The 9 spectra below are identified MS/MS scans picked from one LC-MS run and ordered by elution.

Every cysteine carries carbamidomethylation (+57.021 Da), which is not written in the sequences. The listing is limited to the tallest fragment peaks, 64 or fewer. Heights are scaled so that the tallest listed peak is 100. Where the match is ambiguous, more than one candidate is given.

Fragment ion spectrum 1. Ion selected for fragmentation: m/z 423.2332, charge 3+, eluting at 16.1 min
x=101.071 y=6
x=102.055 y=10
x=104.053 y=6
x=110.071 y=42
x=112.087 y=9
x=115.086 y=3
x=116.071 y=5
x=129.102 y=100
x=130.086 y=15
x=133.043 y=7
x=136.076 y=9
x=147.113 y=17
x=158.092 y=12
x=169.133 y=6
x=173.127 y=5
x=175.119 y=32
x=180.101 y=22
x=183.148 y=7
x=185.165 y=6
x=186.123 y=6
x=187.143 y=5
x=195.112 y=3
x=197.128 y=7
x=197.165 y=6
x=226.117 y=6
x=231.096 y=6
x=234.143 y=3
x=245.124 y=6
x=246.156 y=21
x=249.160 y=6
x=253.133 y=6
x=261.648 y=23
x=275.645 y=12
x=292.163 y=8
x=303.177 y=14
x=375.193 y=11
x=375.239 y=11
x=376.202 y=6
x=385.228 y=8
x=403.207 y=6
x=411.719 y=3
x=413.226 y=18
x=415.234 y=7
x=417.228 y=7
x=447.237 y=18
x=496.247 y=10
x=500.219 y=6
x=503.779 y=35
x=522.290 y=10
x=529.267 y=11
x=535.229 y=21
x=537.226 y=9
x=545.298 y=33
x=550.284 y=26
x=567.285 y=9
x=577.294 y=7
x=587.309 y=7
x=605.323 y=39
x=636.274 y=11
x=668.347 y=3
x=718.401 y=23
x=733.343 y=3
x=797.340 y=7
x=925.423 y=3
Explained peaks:
immonium Q 101.071
immonium E 102.055
immonium H 110.071
immonium R-NH3 112.087
y1-NH3 158.092
y1 175.119
y2-NH3 245.124
b4²⁺ 275.645
y3 375.239
a3 385.228
b3 413.226
precursor-H2O³⁺ 417.228
b7²⁺ 447.237
b8²⁺ 503.779
a4 522.290
b4 550.284
y5-H2O 587.309
y5 605.323
y6 718.401
Top candidate: RQQHLTELSR
Confidence: 99%

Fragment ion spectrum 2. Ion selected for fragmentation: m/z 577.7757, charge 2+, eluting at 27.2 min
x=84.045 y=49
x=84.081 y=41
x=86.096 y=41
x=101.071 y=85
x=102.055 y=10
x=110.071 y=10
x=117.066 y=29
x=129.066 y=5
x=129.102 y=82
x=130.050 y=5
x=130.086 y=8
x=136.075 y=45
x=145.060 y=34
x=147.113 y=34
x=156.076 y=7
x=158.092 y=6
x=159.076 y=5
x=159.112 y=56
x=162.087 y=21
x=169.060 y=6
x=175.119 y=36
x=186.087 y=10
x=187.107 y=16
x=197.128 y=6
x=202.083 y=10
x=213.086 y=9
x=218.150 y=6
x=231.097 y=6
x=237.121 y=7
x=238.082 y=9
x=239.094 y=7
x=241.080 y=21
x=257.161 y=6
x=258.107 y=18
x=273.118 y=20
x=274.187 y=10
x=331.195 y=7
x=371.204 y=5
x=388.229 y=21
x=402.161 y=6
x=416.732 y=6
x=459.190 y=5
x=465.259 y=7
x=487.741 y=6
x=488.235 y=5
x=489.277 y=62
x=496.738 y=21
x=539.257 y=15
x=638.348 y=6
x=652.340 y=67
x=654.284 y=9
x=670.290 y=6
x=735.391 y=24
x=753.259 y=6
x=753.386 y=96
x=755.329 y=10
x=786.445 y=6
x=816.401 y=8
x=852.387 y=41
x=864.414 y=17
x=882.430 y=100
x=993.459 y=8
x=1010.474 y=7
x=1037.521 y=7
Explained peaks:
immonium E-H2O 84.045
immonium Q 101.071
immonium E 102.055
a2 117.066
immonium Y 136.075
b2 145.060
y1-NH3 158.092
y1 175.119
GQ internal 186.087
ET-H2O internal 213.086
ET internal 231.097
y2-NH3 257.161
QE internal 258.107
b3 273.118
y2 274.187
y3-NH3 371.204
y3 388.229
b4 402.161
y4 489.277
y8-H2O²⁺ 496.738
y5 652.340
y6 753.386
y7-H2O 864.414
y7 882.430
y8-NH3 993.459
Top candidate: SGQETYTNVR
Confidence: 99%

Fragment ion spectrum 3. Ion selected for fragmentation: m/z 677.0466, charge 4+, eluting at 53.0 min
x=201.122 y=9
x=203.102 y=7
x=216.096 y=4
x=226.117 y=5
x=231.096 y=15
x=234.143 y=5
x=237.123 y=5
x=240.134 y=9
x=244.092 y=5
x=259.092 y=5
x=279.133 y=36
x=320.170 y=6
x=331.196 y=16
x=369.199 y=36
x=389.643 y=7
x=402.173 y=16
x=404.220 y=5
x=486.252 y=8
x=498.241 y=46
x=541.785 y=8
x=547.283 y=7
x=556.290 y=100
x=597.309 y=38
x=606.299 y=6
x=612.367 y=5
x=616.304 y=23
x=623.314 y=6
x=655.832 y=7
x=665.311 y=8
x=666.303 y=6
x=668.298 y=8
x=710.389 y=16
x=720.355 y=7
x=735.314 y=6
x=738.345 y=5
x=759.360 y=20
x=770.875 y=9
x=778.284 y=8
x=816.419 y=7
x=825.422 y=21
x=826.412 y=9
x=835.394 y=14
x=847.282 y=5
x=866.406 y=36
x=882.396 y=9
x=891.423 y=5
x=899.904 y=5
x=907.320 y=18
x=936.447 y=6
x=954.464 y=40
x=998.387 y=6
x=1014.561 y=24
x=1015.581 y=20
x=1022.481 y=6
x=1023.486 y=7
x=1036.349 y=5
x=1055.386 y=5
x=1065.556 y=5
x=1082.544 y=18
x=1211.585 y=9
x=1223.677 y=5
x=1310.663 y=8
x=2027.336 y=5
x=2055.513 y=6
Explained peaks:
ET-CO internal 203.102
ET internal 231.096
a2 237.123
EE internal 259.092
y3 369.199
b6²⁺ 389.643
b3 402.173
EVEK internal 486.252
y4 498.241
y9²⁺ 541.785
y5 597.309
y10²⁺ 606.299
y11²⁺ 655.832
y6 710.389
y12²⁺ 720.355
y13²⁺ 770.875
b6 778.284
y7 825.422
y14-H2O²⁺ 826.412
y14²⁺ 835.394
y15-NH3²⁺ 891.423
y15²⁺ 899.904
b7 907.320
y8-H2O 936.447
y8 954.464
b16²⁺ 998.387
b8 1036.349
y9 1082.544
y10 1211.585
y11 1310.663
Top candidate: TYHM[+15.9949]NDEEETEVEKEDIVEGHR
Confidence: 99%

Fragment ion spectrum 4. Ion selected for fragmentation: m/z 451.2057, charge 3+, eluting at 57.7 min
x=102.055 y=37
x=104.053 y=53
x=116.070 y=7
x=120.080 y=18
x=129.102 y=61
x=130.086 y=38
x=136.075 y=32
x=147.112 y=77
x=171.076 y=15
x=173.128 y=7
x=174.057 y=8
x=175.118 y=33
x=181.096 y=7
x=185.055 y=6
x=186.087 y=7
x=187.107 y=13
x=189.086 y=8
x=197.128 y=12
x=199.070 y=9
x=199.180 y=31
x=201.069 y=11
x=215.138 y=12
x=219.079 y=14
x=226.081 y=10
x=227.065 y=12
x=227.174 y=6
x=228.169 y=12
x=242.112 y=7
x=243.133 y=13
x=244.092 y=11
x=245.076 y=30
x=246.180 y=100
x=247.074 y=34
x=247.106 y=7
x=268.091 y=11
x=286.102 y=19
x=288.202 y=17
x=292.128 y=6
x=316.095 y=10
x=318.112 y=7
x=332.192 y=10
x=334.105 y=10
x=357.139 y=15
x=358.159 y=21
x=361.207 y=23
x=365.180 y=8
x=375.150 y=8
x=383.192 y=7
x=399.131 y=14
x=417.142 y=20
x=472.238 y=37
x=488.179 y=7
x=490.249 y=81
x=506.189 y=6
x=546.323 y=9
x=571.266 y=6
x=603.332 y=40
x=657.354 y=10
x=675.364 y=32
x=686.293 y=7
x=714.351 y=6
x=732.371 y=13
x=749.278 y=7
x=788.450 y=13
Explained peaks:
immonium E 102.055
immonium M 104.053
y1-H2O 129.102
y1-NH3 130.086
y1 147.112
ST-H2O internal 171.076
AN internal 186.087
ST internal 189.086
EI-CO internal 215.138
a2 219.079
NE-H2O internal 226.081
ED-H2O internal 227.065
y2-H2O 228.169
EI internal 243.133
NE internal 244.092
ED internal 245.076
y2 246.180
b2 247.074
b3-H2O 316.095
b3 334.105
IED internal 358.159
y3 361.207
DSTA internal 375.150
b4-H2O 417.142
y4-H2O 472.238
b5-H2O 488.179
y4 490.249
b5 506.189
y5 603.332
y6 732.371
b7 749.278
Top candidate: MDSTANEIEDVK
Confidence: 99%
Probably mixed in: LLETLGQK (2+, m/z 451.27): b2 227.174, y3 332.192, y5 546.323, y6 675.364, y7 788.450

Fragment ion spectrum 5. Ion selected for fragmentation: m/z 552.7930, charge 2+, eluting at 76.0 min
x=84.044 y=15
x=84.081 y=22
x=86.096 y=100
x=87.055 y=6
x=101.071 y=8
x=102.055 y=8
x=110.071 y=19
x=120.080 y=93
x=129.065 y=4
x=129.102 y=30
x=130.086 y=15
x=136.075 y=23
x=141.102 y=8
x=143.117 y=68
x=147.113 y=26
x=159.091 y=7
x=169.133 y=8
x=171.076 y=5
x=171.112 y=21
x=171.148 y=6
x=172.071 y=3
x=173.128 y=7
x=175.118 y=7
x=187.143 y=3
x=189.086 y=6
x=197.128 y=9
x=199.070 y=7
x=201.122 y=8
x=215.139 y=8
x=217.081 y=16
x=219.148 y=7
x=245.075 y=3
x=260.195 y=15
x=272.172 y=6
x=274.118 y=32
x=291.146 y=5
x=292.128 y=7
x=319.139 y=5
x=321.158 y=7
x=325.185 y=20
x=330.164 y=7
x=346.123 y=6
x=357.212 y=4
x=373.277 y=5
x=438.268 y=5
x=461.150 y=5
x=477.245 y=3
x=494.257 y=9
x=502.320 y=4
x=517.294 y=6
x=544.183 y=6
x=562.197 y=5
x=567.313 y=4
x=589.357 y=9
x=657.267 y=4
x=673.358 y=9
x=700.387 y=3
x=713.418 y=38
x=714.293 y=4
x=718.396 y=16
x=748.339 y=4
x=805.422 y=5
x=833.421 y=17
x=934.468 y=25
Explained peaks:
immonium E-H2O 84.044
immonium K-NH3 84.081
immonium L/I 86.096
immonium E 102.055
y1-H2O 129.102
y1-NH3 130.086
a2 143.117
y1 147.113
b2 171.112
y2 260.195
LTD internal 330.164
TDE internal 346.123
y3 373.277
DESE internal 461.150
y4 502.320
y5 589.357
y6-H2O 700.387
b7-H2O 714.293
y6 718.396
y7 833.421
y8 934.468
Top candidate: GLTDESEILK
Confidence: 99%

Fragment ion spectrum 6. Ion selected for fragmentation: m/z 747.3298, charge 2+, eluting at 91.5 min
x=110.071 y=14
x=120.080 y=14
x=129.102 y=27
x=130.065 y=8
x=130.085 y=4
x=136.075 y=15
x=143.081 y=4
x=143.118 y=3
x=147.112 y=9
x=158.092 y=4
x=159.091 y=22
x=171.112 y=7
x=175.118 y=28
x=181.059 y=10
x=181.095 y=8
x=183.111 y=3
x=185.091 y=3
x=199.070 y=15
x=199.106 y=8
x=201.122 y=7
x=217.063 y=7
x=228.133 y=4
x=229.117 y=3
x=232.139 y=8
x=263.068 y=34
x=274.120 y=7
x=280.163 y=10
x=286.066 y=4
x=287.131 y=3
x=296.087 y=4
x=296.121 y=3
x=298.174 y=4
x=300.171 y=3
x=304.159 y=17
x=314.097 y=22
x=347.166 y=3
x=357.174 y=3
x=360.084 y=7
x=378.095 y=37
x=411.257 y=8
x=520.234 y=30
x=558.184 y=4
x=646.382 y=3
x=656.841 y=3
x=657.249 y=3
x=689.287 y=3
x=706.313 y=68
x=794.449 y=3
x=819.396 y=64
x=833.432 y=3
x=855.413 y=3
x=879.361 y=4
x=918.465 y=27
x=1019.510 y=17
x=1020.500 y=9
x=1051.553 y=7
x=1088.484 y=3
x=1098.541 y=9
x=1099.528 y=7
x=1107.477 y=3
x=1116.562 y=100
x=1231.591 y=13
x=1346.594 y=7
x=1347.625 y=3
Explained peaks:
y1-NH3 158.092
immonium W 159.091
PT-CO internal 171.112
y1 175.118
PT-H2O internal 181.095
TV-H2O internal 183.111
b2-CH4SO 199.070
PT internal 199.106
TV internal 201.122
b2 263.068
PTV-H2O internal 280.163
y2-NH3 287.131
PTV internal 298.174
LW internal 300.171
y2 304.159
b3-CH4SO 314.097
b3-H2O 360.084
b3 378.095
PTVL internal 411.257
y4 520.234
b5-H2O 558.184
b6-H2O 657.249
y5-NH3 689.287
y5 706.313
y6 819.396
y7 918.465
y8 1019.510
y9-NH3 1099.528
y9 1116.562
y10 1231.591
Top candidate: M[+15.9949]DDPTVLWSEER
Confidence: 99%

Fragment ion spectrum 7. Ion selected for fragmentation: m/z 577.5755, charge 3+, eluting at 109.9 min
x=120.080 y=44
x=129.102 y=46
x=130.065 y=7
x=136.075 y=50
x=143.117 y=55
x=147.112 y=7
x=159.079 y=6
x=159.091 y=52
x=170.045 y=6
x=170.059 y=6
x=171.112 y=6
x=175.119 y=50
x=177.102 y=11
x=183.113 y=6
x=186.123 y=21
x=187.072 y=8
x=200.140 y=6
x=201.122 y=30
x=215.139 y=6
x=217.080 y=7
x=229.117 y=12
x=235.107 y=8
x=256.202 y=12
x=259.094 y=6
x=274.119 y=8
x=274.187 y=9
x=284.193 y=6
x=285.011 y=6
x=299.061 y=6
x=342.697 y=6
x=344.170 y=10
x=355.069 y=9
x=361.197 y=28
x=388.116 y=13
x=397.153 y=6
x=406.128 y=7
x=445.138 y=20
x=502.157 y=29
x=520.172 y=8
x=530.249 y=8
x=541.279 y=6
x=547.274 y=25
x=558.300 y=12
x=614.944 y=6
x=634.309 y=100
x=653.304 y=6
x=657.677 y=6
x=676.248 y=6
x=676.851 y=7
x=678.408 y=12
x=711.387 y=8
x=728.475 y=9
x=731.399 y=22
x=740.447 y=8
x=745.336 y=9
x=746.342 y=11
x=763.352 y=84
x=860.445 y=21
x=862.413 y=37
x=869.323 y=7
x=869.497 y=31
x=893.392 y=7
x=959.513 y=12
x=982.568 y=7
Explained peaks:
immonium Y 136.075
immonium W 159.091
y1 175.119
GE internal 187.072
EV-CO internal 201.122
ES internal 217.080
EV internal 229.117
b2 259.094
SW internal 274.119
y2-NH3 344.170
y2 361.197
b3-H2O 388.116
b3 406.128
b4-H2O 445.138
b5-H2O 502.157
b5 520.172
y3-NH3 530.249
y3 547.274
y4 634.309
y5-H2O 745.336
y5 763.352
y6 862.413
Top candidate: EEM[+15.9949]GGYGEVESWWR
Confidence: 99%

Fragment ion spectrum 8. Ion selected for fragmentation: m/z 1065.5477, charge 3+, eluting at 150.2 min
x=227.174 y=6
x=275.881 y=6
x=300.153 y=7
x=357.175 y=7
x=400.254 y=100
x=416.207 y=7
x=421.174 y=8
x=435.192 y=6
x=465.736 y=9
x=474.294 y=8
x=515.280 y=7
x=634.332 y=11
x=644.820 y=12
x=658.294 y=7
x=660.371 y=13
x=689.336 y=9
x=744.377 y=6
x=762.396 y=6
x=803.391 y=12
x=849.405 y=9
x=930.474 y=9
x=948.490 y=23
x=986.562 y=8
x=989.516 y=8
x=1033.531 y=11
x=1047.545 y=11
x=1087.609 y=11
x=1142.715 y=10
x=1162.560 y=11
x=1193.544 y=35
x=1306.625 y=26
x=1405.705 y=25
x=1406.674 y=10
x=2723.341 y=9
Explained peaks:
ALD internal 300.153
GALD internal 357.175
y4 400.254
b8-H2O²⁺ 416.207
b9-H2O²⁺ 465.736
y5 515.280
b6 634.332
b13-H2O²⁺ 644.820
b14²⁺ 689.336
b7-H2O 744.377
b7 762.396
b16²⁺ 803.391
b8 849.405
b9-H2O 930.474
b9 948.490
y9 1033.531
b10 1047.545
b11 1162.560
y10 1193.544
b13 1306.625
y12 1405.705
Top candidate: HSPQLAQSVVDSGALDALVICLEEFDPGVK
Confidence: 90%

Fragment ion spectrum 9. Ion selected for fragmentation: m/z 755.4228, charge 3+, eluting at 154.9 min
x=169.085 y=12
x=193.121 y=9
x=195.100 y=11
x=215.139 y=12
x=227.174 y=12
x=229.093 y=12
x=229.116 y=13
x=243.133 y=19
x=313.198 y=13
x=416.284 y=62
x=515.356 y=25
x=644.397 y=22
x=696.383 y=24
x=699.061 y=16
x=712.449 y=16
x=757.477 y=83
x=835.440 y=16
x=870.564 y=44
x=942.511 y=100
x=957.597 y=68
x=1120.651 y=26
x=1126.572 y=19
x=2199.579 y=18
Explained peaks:
a2 215.139
LI internal 227.174
ID internal 229.116
b2 243.133
y4 416.284
y5 515.356
y6 644.397
b6-H2O 696.383
y7 757.477
y8 870.564
b8 942.511
y9 957.597
y10 1120.651
b10-H2O 1126.572
Top candidate: EIKETLIDMAYSLIEVGLVK
Confidence: 90%

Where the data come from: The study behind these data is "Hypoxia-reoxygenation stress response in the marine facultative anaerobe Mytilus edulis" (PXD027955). The biological material was derived from Mytilus edulis. Protease: trypsin. The instrument used was Q Exactive.